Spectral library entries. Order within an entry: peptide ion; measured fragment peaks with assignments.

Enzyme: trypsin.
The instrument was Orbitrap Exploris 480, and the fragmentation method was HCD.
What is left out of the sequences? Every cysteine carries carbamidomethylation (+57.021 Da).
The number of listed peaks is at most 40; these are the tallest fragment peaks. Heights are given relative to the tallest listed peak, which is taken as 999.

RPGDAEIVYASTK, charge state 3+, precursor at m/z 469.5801
101.071 196
102.055 539 Imm-E
104.053 337
110.071 551
120.081 287
127.087 999
129.102 689 y1-H2O
133.043 128
136.076 442 Imm-Y
147.113 231 y1
166.087 124
175.090 529
175.119 208
204.134 199
240.135 153
270.648 322
294.671 157
327.191 133
335.192 163 y3
375.723 213
403.231 336
406.240 207
426.209 145 b4
484.565 144
484.906 163
497.243 165 b5
516.902 152
517.237 163
522.907 539
540.289 404
569.294 585 y5
580.309 201
589.796 323
598.297 124 a6
626.290 821 b6
638.305 190
646.817 438
653.378 203
668.361 378 y6
739.376 461 b7
Reliability: firm

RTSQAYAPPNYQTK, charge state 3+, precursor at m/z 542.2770
101.071 46 Imm-Q
102.055 127
110.072 67
129.103 232 y1-H2O
136.076 999 Imm-Y
141.103 43
147.113 53 y1
175.119 86
187.072 49
231.098 42
237.128 45 b4²⁺
241.082 40
272.173 61
272.646 99 b5²⁺
319.709 90
354.177 44 b6²⁺
375.694 124 y6²⁺
412.741 137
424.220 897 y7²⁺
473.247 139 b4
477.263 102
508.301 111
516.292 86 a5
524.274 52
525.330 79
532.779 346
539.277 53
544.284 770 b5
566.639 50
600.277 54 PPNYQ internal
609.987 45
653.328 53 y5
679.355 102 a6
707.348 489 b6
719.335 49
750.383 834 y6
778.385 576 b7
830.412 40 y7-NH3
847.432 849 y7
918.470 124 y8
Reliability: firm